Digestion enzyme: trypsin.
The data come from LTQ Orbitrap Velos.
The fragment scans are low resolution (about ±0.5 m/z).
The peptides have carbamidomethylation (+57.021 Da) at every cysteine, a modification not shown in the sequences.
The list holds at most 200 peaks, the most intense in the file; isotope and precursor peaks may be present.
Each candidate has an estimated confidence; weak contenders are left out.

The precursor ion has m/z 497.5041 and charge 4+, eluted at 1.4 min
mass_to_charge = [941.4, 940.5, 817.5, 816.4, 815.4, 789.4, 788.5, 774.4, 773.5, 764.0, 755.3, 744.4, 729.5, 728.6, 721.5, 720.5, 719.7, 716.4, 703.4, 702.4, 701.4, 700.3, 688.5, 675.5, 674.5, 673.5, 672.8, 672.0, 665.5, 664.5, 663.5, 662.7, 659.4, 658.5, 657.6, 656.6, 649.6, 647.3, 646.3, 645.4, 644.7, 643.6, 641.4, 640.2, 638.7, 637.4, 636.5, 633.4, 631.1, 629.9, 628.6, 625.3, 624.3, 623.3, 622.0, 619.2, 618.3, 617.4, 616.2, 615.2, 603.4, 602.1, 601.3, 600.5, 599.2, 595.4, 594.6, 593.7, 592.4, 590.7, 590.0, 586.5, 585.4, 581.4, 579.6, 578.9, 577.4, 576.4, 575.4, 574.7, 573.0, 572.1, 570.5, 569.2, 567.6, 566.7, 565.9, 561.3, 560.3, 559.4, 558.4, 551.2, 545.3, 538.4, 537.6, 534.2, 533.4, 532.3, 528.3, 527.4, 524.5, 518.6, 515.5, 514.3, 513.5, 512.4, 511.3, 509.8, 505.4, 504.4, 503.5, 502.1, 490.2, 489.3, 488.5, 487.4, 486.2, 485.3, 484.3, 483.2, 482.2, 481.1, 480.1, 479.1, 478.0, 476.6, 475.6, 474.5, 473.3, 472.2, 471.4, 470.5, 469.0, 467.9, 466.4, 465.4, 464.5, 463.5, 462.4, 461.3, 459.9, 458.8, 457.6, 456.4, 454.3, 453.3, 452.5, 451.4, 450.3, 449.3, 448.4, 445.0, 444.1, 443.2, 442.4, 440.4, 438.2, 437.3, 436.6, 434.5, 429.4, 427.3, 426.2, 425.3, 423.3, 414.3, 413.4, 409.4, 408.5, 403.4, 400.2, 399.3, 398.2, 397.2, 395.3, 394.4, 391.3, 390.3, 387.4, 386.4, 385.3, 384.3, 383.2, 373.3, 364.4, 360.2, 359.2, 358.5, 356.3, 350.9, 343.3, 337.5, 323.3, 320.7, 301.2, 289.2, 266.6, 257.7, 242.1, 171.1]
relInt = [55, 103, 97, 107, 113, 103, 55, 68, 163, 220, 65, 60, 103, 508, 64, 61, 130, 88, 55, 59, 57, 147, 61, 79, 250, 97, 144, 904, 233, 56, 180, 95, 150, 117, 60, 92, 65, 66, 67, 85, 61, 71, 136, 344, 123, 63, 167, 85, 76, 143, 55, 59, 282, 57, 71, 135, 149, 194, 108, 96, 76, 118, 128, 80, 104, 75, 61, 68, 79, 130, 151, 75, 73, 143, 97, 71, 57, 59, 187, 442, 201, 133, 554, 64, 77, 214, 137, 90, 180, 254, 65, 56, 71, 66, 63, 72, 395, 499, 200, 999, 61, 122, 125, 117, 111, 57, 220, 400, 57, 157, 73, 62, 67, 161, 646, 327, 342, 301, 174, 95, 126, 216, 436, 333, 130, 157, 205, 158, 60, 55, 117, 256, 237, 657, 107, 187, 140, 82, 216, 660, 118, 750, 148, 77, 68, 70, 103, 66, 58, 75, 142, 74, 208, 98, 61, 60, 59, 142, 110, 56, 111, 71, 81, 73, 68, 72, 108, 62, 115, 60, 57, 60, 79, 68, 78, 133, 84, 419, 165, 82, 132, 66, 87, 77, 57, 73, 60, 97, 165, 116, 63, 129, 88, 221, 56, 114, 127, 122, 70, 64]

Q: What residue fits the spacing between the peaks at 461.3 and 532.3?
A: The distance between the peaks is 71.0, which fits the residue mass of alanine (A), 71.0.

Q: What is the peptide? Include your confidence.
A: HYPLEADNIFAAIAATNR (99%)

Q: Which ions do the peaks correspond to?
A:
m/z 289.2: y2
m/z 301.2: b2
m/z 390.3: y3
m/z 391.3: y3+i
m/z 398.2: b3
m/z 461.3: y4
m/z 462.4: y4+i
m/z 467.9: y9^2
m/z 511.3: b4
m/z 512.4: b4+i
m/z 527.4: b9^2
m/z 532.3: y5
m/z 581.4: y11^2
m/z 636.5: b11^2
m/z 640.2: b5
m/z 641.4: b5+i
m/z 645.4: y6
m/z 672.0: b12^2
m/z 674.5: y13^2
m/z 716.4: y7
m/z 728.6: b13^2
m/z 764.0: b14^2
m/z 940.5: b8
m/z 941.4: b8+i